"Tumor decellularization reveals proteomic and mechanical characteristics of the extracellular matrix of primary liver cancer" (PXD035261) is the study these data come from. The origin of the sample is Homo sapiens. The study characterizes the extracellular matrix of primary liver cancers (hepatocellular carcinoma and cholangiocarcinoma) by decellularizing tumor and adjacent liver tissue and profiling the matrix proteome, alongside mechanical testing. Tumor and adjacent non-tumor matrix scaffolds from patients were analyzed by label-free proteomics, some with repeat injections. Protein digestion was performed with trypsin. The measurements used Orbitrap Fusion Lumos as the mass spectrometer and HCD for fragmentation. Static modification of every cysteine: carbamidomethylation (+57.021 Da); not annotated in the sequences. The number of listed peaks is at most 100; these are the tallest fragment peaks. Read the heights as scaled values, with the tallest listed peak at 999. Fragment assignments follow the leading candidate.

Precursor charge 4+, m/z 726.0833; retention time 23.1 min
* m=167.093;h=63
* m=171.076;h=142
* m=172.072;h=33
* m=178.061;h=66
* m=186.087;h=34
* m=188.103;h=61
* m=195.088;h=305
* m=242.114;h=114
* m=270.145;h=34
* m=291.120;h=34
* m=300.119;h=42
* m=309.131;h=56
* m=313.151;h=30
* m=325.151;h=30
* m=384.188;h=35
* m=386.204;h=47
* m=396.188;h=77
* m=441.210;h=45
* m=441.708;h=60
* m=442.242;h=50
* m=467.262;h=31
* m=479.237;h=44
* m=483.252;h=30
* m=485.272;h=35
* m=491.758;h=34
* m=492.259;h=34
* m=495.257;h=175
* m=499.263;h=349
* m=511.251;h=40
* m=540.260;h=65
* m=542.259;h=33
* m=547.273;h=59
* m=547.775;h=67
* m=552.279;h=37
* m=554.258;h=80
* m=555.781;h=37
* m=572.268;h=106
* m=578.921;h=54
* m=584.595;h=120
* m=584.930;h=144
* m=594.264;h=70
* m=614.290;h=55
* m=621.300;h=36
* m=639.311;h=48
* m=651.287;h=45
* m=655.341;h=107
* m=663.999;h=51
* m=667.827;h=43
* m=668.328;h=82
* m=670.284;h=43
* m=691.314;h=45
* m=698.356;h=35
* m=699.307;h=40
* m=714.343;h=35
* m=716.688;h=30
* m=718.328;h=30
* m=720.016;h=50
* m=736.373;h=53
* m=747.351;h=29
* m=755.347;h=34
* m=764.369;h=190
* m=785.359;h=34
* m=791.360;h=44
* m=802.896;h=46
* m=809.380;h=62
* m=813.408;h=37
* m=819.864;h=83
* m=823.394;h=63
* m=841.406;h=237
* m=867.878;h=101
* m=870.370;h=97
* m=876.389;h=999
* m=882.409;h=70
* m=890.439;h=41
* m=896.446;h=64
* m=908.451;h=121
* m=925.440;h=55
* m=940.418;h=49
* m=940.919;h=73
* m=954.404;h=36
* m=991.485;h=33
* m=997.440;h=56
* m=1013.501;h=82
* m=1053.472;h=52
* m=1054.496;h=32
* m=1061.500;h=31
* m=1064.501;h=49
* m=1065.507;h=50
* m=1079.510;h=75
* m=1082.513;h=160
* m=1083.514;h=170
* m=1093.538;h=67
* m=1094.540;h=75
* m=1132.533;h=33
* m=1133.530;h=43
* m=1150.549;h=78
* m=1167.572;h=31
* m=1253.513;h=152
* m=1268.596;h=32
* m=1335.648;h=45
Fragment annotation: 442.242 = y4 | 499.263 = y5 +G | 614.290 = y6 +D | 785.359 = y8 +GN | 882.409 = y9 +P | 441.708 = y9^2+ | 1053.472 = y11 +GN | 691.314 = y14^2+ +GRD | 791.360 = y16^2+ +EA | 819.864 = y17^2+ +G | 876.389 = y18^2+ +P[Oxidation] | 584.595 = y18^3+ | 940.418 = y20^2+ +GA | 997.440 = y21^2+ +N | 171.076 = b2 +GP[Oxidation] | 325.151 = b4 +PG | 396.188 = b5 +A | 495.257 = b6 +V | 552.279 = b7 +G | 639.311 = b8 +S | 809.380 = b10 +P[Oxidation]G | 908.451 = b11 +V | 1079.510 = b13 +NG | 1150.549 = b14 +A | 867.878 = y18-17^2+ | 621.300 = b8-18 | 890.439 = b11-18 | 1061.500 = b13-18 | 1132.533 = b14-18 | 1133.530 = b14-17 | 467.262 = a6 | 172.072 = NG internal | 242.114 = GAP[Oxidation] internal | 270.145 = P[Oxidation]GV internal | 300.119 = P[Oxidation]GE internal | 384.188 = P[Oxidation]GVN internal | 441.210 = P[Oxidation]GVNG internal | 584.930 = y18^3+ M+1 | 940.919 = y20^2+ M+1
Ranking:
- GP[Oxidation]PGAVGSP[Oxidation]GVNGAP[Oxidation]GEAGRDGNPGNDGPP[Oxidation]GR, 45%
- GPP[Oxidation]GAVGSP[Oxidation]GVNGAP[Oxidation]GEAGRDGNPGNDGPP[Oxidation]GR, 25%